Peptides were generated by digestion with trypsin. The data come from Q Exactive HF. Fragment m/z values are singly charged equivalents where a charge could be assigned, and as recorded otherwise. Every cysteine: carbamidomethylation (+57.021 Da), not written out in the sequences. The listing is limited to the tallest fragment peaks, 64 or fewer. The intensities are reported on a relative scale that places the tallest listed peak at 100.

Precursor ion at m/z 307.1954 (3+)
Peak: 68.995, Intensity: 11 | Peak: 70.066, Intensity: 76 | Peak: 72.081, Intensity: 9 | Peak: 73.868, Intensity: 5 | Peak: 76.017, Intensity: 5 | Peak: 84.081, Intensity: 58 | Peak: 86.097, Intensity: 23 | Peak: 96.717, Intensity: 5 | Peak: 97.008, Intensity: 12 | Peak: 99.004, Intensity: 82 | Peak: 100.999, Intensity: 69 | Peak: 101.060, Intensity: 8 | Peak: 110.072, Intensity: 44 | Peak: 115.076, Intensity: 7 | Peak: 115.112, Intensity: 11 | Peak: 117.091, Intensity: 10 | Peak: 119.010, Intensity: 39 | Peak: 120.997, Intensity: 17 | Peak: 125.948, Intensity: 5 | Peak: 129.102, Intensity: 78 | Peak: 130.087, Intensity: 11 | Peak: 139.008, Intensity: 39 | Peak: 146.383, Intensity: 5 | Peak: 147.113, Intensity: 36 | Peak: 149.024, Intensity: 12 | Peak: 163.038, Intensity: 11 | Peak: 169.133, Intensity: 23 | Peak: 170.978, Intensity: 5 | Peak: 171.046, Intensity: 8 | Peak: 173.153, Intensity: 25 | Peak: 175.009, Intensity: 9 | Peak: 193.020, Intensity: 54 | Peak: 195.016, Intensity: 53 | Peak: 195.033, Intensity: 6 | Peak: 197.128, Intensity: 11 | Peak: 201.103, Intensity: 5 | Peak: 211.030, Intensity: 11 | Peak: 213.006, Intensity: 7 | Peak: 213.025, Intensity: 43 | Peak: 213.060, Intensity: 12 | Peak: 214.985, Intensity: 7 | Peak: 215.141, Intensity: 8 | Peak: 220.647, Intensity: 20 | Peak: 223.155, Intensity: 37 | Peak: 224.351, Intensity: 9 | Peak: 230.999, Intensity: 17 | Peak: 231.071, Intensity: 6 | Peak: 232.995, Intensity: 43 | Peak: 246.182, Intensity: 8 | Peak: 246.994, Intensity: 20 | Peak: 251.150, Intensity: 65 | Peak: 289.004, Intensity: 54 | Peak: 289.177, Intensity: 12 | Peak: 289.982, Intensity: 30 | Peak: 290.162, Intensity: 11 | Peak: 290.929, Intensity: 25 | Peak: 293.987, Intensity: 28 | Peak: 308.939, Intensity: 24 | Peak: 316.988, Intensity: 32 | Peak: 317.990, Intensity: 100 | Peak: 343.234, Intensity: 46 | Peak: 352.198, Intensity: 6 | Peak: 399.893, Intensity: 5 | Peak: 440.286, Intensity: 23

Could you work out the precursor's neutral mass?
It comes to 918.564 Da, via (m/z − 1.00728) × 3.

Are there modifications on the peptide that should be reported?
No, there is none to report.

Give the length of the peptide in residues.
Residue count: 8.

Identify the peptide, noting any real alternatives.
HLTKPPVK 0.99

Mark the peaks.
129.102	y1-H2O
70.066	imm P
251.150	b2
84.081	imm K-NH3
343.234	y3
110.072	imm H
223.155	a2
147.113	y1
440.286	y4
86.097	imm L/I
220.647	y4++
289.177	b5++
130.087	y1-NH3
72.081	imm V
246.182	y2
352.198	b3